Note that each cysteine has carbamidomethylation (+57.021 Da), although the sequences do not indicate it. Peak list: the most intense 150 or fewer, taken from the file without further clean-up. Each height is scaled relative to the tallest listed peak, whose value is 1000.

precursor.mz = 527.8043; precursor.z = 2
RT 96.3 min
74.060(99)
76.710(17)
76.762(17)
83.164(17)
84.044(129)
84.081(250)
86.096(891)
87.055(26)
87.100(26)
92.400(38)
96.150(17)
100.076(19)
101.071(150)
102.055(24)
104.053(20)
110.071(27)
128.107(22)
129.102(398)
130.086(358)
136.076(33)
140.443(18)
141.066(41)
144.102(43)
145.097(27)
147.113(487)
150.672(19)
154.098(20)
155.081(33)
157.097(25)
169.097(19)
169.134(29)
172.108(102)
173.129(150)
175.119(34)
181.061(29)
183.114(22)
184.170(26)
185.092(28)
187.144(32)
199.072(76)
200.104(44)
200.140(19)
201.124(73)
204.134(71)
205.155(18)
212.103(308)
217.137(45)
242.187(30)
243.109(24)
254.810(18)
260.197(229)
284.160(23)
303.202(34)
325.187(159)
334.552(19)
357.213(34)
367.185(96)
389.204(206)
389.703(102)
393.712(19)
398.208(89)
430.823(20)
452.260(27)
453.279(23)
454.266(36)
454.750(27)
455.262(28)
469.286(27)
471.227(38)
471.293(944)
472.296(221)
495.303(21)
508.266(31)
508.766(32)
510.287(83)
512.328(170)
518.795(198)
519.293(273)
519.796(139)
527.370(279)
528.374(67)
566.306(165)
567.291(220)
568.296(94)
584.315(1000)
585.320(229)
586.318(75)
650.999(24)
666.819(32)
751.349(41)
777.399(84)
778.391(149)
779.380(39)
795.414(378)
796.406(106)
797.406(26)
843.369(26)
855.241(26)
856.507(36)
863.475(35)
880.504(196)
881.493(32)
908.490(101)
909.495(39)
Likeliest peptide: QAIRDPNIK
Probability: 90%
Next best: none found
Elemental formula: C45H79N15O14
Explained intensity: 76%
Bond coverage: 5 of 8
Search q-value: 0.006
Neutral mass: 1053.594 Da
Residues whose order the peaks leave open: Q1-A2, I3-R4, P6-N7
Fragment matches: 84.044 [immonium Q-17], 84.081 [immonium K-17], 86.096 [immonium L/I], 87.055 [immonium N], 87.100 [immonium L/I 13C], 101.071 [a1], 129.102 [y1-18], 130.086 [y1-17], 147.113 [y1], 172.108 [a2], 200.104 [b2], 212.103 [int PN], 242.187 [y2-18], 260.197 [y2], 325.187 [int PNI], 357.213 [y3-17], 389.204 [b7-18^2], 389.703 [b7-18^2 13C], 398.208 [b7^2], 452.260 [b4-17], 453.279 [y4-18], 454.266 [y4-17], 454.750 [b8^2], 455.262 [y8-17^2], 469.286 [b4], 471.293 [y4], 472.296 [y4 13C], 518.795 [precursor-18^2], 519.293 [precursor-17^2], 519.796 [precursor-17^2 13C], 566.306 [b5-18], 567.291 [b5-17], 568.296 [b5-17 13C], 584.315 [b5], 585.320 [b5 13C], 777.399 [b7-18], 778.391 [b7-17], 795.414 [b7], 880.504 [a8], 908.490 [b8], 909.495 [b8 13C]

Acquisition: Sample conditions: organism: Helicobacter pylori. The digestion used trypsin.